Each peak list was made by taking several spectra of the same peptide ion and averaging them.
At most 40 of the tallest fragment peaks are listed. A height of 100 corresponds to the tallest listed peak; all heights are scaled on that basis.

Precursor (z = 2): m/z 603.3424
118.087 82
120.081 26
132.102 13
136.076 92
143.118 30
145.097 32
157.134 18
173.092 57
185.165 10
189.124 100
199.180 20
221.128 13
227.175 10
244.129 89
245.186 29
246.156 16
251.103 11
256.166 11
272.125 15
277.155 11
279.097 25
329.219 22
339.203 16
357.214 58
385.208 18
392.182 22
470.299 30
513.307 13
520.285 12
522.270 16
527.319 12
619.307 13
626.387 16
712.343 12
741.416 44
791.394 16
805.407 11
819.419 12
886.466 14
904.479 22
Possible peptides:
1. TAALIGVDYLAV, 0.99
Mods: none; Calculated mass: 1204.6703 Da; Share of listed intensity explained: 76%; Cleavages seen: 10 of 11; Protein: Pyruvate kinase II (pykA, P21599); Residues: 184-195; Protein's organism: Escherichia coli; Stretches of unproven order: T1-A2
Fragment matches: y1 118.09 | y2 189.12 | b2 173.09 | b3 244.13 | b4 357.21 | b5 470.30 | b6 527.32 | b7 626.39 | b8 741.42 | b9 904.48 | b4-H2O 339.20 | b9-H2O 886.47 | a2 145.10 | a4 329.22 | internal LI-CO 199.18 | internal LI 227.18 | internal DY-CO 251.10 | internal AAL 256.17 | internal GVD 272.13 | internal YL 277.16 | internal DY 279.10 | internal IGVD 385.21 | internal DYL 392.18 | imm. Y 136.08

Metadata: The sample analysed here came from Escherichia coli. Fragmentation method: HCD.